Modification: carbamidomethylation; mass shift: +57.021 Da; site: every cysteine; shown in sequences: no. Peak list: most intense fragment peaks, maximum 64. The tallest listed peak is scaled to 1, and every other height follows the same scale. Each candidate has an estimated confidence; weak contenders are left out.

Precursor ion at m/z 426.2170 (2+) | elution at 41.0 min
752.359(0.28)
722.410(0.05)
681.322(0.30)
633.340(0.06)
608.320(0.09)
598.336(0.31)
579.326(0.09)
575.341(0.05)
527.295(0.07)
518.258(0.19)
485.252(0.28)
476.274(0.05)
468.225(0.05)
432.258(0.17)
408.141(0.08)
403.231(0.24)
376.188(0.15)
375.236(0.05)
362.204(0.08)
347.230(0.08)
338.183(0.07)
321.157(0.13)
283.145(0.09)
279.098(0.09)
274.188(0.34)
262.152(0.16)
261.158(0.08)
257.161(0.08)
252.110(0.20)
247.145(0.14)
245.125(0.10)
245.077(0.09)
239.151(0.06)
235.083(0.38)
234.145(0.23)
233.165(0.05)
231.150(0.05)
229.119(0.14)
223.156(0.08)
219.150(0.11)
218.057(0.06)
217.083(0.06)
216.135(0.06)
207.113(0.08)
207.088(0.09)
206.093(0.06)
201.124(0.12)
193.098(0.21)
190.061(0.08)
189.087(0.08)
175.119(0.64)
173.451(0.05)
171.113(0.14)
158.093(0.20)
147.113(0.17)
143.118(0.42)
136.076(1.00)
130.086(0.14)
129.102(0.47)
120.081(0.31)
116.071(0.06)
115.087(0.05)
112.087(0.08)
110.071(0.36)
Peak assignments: 175.119 = y1 +R | 274.188 = y2 +V | 403.231 = y3 +E | 518.258 = y4 +D | 681.322 = y5 +Y | 752.359 = y6 +A | 171.113 = b2 +VA | 158.093 = y1-NH3 | 257.161 = y2-NH3 | 143.118 = a2 | 408.141 = int. YDE | 112.087 = imm R-NH3 | 136.076 = imm Y
Best candidate: VAYDEVR
Probability: 99%
Not ruled out: none
Precursor error: +1.1 ppm; Intensity explained: 39%; Bonds covered: 6 of 6; From protein: Histidine ammonia-lyase 1 (hutH1, Q8RFC2); Location: 469-475; Taxon: Fusobacterium nucleatum; Measured neutral mass: 850.419 Da; Order not shown by the fragments: none
Likely co-fragmented peptide: KFVEISK/2 at m/z 425.76, with 147.113 = y1 | 234.145 = y2 | 347.230 = y3 | 476.274 = y4 | 575.341 = y5 | 722.410 = y6

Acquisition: Sample: Fusobacterium nucleatum subsp. nucleatum ATCC 23726. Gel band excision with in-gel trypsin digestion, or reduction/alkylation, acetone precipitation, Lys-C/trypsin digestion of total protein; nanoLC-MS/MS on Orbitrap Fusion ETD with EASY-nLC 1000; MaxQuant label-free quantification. Digestion was done with trypsin. The instrument in this experiment was Orbitrap Fusion; ions were fragmented by HCD.